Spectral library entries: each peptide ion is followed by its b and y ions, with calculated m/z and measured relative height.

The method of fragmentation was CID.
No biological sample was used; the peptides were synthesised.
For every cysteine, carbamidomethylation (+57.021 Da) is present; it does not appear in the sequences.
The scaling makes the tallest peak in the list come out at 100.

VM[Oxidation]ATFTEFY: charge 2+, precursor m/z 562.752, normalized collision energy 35
182.081 47 y1
247.111 16 b2
318.148 25 b3
329.150 25 y2
419.196 7 b4
458.192 45 y3
559.240 1 y4
566.264 3 b5
667.312 8 b6
706.308 6 y5
796.355 32 b7
807.356 72 y6
878.393 100 y7
943.423 71 b8

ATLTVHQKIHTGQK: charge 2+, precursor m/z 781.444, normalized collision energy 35
286.176 1 b3
332.193 16 y3
376.208 1 b7^2
387.224 7 b4
406.243 2 y7^2
433.241 39 y4
440.256 3 b8^2
470.272 1 y8^2
486.292 7 b5
538.802 21 y9^2
570.299 61 y5
588.336 19 y10^2
623.351 43 b6
638.860 30 y11^2
644.362 14 b12^2
683.383 42 y6
695.402 19 y12^2
708.391 84 b13^2
745.926 3 y13^2
751.410 75 b7
811.478 40 y7
879.505 27 b8
939.537 41 y8
992.589 32 b9
1076.596 100 y9
1129.648 47 b10
1175.664 23 y10
1230.695 14 b11
1276.712 7 y11
1287.717 6 b12
1389.796 3 y12
1415.775 3 b13

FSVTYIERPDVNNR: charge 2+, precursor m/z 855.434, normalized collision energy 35
289.162 2 y2
334.176 1 b3
403.205 3 y3
435.731 9 y7^2
500.252 2 y8^2
502.273 100 y4
547.287 6 b9^2
598.287 3 b5
617.300 3 y5
638.326 5 y10^2
654.335 4 b11^2
688.849 4 y11^2
711.357 4 b12^2
711.371 4 b6
714.353 39 y6
738.384 5 y12^2
768.378 3 b13^2
840.414 7 b7
870.454 8 y7
996.515 17 b8
999.497 2 y8
1093.568 1 b9
1112.581 3 y9
1208.595 95 b10
1275.644 2 y10
1307.663 6 b11
1376.692 1 y11
1421.706 3 b12
1535.749 8 b13

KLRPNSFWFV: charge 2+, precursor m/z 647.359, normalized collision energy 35
242.186 1 b2
265.155 10 y2
348.711 1 b6^2
398.287 7 b3
422.245 2 b7^2
451.234 2 y3
495.340 1 b4
515.285 32 b8^2
583.311 3 y9^2
588.819 100 b9^2
598.302 3 y4
609.383 3 b5
696.415 2 b6
799.377 1 y6
843.484 11 b7
896.430 5 y7
1029.563 21 b8
1052.531 2 y8
1165.615 3 y9
1176.631 1 b9

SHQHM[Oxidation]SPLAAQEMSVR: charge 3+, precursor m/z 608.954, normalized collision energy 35
175.119 3 y1
181.113 1 y3^2
225.098 6 b2
274.187 26 y2
311.155 3 y5^2
319.129 3 b5^2
353.157 5 b3
361.219 18 y3
362.645 14 b6^2
375.184 6 y6^2
410.703 4 y7^2
411.172 14 b7^2
446.221 6 y8^2
467.714 64 b8^2
490.216 11 b4
492.260 37 y4
503.232 100 b9^2
538.751 100 b10^2
551.290 32 y10^2
594.806 34 y11^2
602.780 35 b11^2
621.302 47 y5
637.251 10 b5
667.301 57 b12^2
668.323 13 y12^2
724.283 17 b6
732.822 29 b13^2
736.853 6 y13^2
749.361 50 y6
776.338 12 b14^2
800.882 6 y14^2
820.398 53 y7
821.336 88 b7
825.872 4 b15^2
869.412 1 y15^2
891.435 35 y8
934.420 8 b8
1004.519 4 y9
1005.457 11 b9
1076.494 8 b10
1101.572 6 y10
1188.604 1 y11

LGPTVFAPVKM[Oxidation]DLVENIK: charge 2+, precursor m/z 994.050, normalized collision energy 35
369.213 4 b4
374.240 11 y3
468.282 9 b5
503.282 16 y4
553.300 6 y9^2
579.323 4 b11^2
602.351 17 y5
615.350 11 b6
651.360 16 y11^2
686.387 28 b7
693.378 6 b13^2
715.435 36 y6
742.913 14 b14^2
760.413 20 y13^2
783.440 10 b8
807.434 17 b15^2
809.947 10 y14^2
830.462 11 y7
860.471 9 y15^2
864.455 30 b16^2
882.508 15 b9
908.997 38 y16^2
920.997 64 b17^2
937.508 27 y17^2
977.497 29 y8
1010.603 3 b10
1105.592 16 y9
1157.639 4 b11
1204.661 7 y10
1272.666 23 b12
1301.713 100 y11
1372.750 54 y12
1385.750 13 b13
1484.818 19 b14
1519.819 50 y13
1613.861 17 b15
1618.887 4 y14
1719.935 1 y15
1727.904 7 b16
1840.988 4 b17

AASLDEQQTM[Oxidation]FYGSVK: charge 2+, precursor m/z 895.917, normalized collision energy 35
333.213 10 y3
343.198 3 b4
390.235 53 y4
458.225 14 b5
553.298 46 y5
587.267 10 b6
602.787 4 y10^2
667.308 3 y11^2
700.366 67 y6
715.326 22 b7
724.822 5 y12^2
781.364 32 y13^2
824.880 69 y14^2
843.384 31 b8
847.402 48 y7
860.398 7 y15^2
944.432 12 b9
948.450 100 y8
1076.508 79 y9
1091.467 15 b10
1204.567 64 y10
1238.536 18 b11
1333.609 42 y11
1401.599 30 b12
1448.636 44 y12
1458.621 9 b13
1545.653 7 b14
1561.720 1 y13
1644.721 9 b15
1648.752 1 y14

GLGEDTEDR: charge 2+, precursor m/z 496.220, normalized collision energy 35
171.113 15 b2
175.119 3 y1
228.134 5 b3
290.146 6 y2
318.135 1 y5^2
357.177 13 b4
382.656 1 y6^2
411.167 19 y7^2
419.188 8 y3
467.709 6 y8^2
472.204 8 b5
520.236 16 y4
573.251 3 b6
635.263 49 y5
702.294 3 b7
764.306 11 y6
817.321 3 b8
821.327 100 y7
934.411 1 y8

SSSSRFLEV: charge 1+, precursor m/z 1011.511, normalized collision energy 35
349.135 1 b4
360.213 1 y3
505.237 23 b5
507.281 1 y4
652.305 8 b6
663.382 3 y5
750.414 6 y6
765.389 15 b7
837.446 6 y7
894.432 100 b8
924.479 2 y8

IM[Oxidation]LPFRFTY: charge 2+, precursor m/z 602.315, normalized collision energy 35
182.081 3 y1
261.127 37 b2
283.129 5 y2
367.187 1 y5^2
374.211 40 b3
387.720 1 b6^2
415.713 1 y6^2
430.197 3 y3
461.254 5 b7^2
471.264 1 b4
472.255 6 y7^2
511.778 62 b8^2
545.773 4 y8^2
586.298 5 y4
618.332 2 b5
733.367 2 y5
774.433 8 b6
830.420 100 y6
921.502 9 b7
943.504 63 y7
1022.549 14 b8
1090.539 2 y8

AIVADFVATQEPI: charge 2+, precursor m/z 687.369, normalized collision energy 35
229.155 29 y2
284.197 5 b3
355.234 5 b4
358.197 9 y3
470.261 9 b5
486.256 18 y4
587.304 37 y5
617.329 27 b6
658.341 100 y6
716.398 67 b7
757.409 29 y7
787.435 44 b8
888.483 26 b9
904.477 12 y8
1016.541 21 b10
1019.504 7 y9
1090.542 10 y10
1145.584 67 b11
1189.610 1 y11
1242.636 2 b12

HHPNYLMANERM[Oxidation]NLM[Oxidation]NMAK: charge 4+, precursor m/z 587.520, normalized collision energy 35
175.099 1 y3^2
217.100 1 b5^3
218.150 1 y2
232.120 1 y4^2
254.794 1 b6^3
275.125 7 b2
298.474 1 b7^3
305.638 1 y5^2
322.153 1 b8^3
325.146 24 b5^2
349.190 1 y3
360.168 3 b9^3
362.180 1 y6^2
372.178 1 b3
381.688 34 b6^2
403.182 1 b10^3
419.202 1 y7^2
447.208 23 b7^2
455.216 3 b11^3
463.233 1 y4
482.727 23 b8^2
485.556 20 y12^3
486.221 9 b4
492.719 1 y8^2
504.227 1 b12^3
529.237 23 y13^3
539.748 3 b9^2
542.242 3 b13^3
566.931 12 y14^3
604.269 2 b10^2
610.269 1 y5
621.286 3 y15^3
635.291 6 y10^2
649.284 27 b5
659.300 2 y16^3
691.651 5 y17^3
692.312 50 y11^2
710.643 2 b17^3
723.353 2 y6
727.831 58 y12^2
734.322 2 b18^3
737.337 1 y18^3
755.838 2 b12^2
762.368 20 b6
793.351 100 y13^2
812.859 1 b13^2
837.396 1 y7
849.893 10 y14^2
869.401 1 b14^2
893.409 3 b7
931.425 3 y15^2
964.446 1 b8
984.431 1 y8
988.446 1 y16^2
999.940 1 b16^2
1078.489 1 b9

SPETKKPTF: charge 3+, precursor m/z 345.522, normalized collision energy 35
166.086 6 y1
185.092 5 b2
246.644 1 y4^2
267.134 1 y2
272.142 1 b5^2
310.692 2 y5^2
314.135 7 b3
336.190 1 b6^2
361.216 25 y6^2
364.187 1 y3
384.716 1 b7^2
415.182 1 b4
425.737 11 y7^2
435.240 4 b8^2
474.263 100 y8^2
492.282 2 y4
543.277 1 b5
620.377 1 y5
671.372 1 b6
721.424 1 y6
850.467 1 y7

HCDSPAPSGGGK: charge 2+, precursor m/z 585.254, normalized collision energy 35
204.134 7 y2
261.156 4 y3
298.097 44 b2
413.124 26 b3
455.180 17 b9^2
500.156 10 b4
502.262 89 y6
516.724 68 y11^2
573.299 26 y7
668.246 45 b6
670.352 25 y8
757.384 92 y9
872.411 100 y10
909.352 8 b9
1032.442 75 y11